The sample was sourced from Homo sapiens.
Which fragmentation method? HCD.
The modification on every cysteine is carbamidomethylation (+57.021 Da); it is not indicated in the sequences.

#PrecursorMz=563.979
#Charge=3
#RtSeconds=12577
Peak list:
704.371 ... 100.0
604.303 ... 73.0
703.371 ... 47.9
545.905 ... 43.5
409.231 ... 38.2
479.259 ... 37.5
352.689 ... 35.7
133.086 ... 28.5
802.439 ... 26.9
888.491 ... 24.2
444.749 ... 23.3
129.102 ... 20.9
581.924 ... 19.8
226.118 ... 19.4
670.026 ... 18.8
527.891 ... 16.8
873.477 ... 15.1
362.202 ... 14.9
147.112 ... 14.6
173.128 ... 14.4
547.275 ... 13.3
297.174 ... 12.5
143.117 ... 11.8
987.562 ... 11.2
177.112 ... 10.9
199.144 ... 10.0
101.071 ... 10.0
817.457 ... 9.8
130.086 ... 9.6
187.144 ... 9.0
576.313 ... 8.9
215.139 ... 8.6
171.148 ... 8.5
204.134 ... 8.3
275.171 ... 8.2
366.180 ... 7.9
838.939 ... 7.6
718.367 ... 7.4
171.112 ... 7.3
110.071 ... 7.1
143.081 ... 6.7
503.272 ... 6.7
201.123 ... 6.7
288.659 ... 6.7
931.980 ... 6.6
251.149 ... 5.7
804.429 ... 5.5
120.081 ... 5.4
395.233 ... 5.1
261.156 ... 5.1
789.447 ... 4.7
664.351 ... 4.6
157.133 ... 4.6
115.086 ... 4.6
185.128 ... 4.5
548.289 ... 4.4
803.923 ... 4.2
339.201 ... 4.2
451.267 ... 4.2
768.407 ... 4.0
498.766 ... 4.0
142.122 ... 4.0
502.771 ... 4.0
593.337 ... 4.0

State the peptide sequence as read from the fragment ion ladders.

The precursor has m/z 563.979 and charge 3+, which gives a neutral mass of 1688.915 Da.

y series, C-terminal residue first, counted from water plus a proton (19.018):
y1 147.112: +128.094 = K
y2 204.134: +57.022 = G
y3 275.171: +71.037 = A
y4 362.202: +87.031 = S
y ion 604.303: +242.101 = maybe N + Q; order not shown
y ion 703.371: +99.068 = V
y ion 802.439: +99.068 = V
y ion 873.477: +71.038 = A
Delta (MH+ - last y): 816.45 = a gap, left open

b series, read from the N-terminus, beginning at a proton (1.007):
b2 251.149: +250.142 = maybe H + L/I; order not shown
b3 366.180: +115.031 = D
b4 479.259: +113.079 = L/I
b5 576.313: +97.054 = P
b6 704.371: +128.058 = Q
b7 817.457: +113.086 = L/I
b8 888.491: +71.034 = A
b9 987.562: +99.071 = V

That gives {250.142}DLPQLAVV{242.101}SAGK; these steps do not settle the rest. Any L could be I.

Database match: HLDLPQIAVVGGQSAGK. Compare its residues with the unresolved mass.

250.142 Da is HL, whose residues add up to 250.143.
242.101 Da is GGQ, whose residues add up to 242.102.
The whole peptide comes to 1688.921 Da, against 1688.915 measured.

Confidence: very high
Matched peaks:
704.371 b6
604.303 y7
703.371 y8
409.231 b7++
479.259 b4
352.689 b6++
802.439 y9
888.491 b8
444.749 b8++
129.102 y1-H2O
226.118 internal-PQ
873.477 y10
362.202 y4
147.112 y1
143.117 internal-AV-CO
987.562 b9
199.144 internal-VV
101.071 imm. Q
817.457 b7
130.086 y1-NH3
576.313 b5
171.148 internal-VV-CO
204.134 y2
275.171 y3
366.180 b3
171.112 internal-AV
110.071 imm. H
288.659 b5++
251.149 b2
157.133 internal-IA-CO
185.128 internal-IA
339.201 internal-LPQ
451.267 a4